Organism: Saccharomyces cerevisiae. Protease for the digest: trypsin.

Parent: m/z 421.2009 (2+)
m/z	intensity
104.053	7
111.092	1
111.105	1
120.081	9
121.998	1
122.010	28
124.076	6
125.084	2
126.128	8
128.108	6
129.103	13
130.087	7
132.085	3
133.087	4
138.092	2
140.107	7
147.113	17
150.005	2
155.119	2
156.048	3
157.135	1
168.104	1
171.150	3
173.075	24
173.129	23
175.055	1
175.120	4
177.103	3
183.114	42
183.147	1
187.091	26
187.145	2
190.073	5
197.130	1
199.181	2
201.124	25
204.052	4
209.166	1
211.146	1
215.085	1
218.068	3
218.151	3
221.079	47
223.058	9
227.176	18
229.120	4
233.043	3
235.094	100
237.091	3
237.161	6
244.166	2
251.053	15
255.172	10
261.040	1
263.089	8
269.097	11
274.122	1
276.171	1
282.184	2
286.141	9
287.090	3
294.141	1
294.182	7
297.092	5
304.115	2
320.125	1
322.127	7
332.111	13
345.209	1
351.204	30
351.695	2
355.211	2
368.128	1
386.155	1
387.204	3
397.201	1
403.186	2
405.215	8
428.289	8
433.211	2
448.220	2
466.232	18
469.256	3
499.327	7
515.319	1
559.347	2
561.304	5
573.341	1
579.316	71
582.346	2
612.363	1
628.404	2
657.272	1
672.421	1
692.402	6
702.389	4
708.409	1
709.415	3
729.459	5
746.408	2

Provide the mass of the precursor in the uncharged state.
Take the m/z, subtract 1.00728, multiply what remains by 2, and you get 840.387 Da.

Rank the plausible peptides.
C[+45.9877]ILDGFK
Reliability: confident, 99%
Other contenders: nothing close

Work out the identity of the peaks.
120.08: imm. F, 122.01: a(1), 129.10: y(1)-H2O, 130.09: y(1)-NH3, 147.11: y(1), 235.09: a(2), 263.09: b(2), 276.17: y(2)-H2O, 286.14: internal LDG, 294.18: y(2), 320.13: internal DGF, 351.20: y(3), 433.21: internal LDGF, 448.22: y(4)-H2O, 466.23: y(4), 561.30: y(5)-H2O, 579.32: y(5), 692.40: y(6)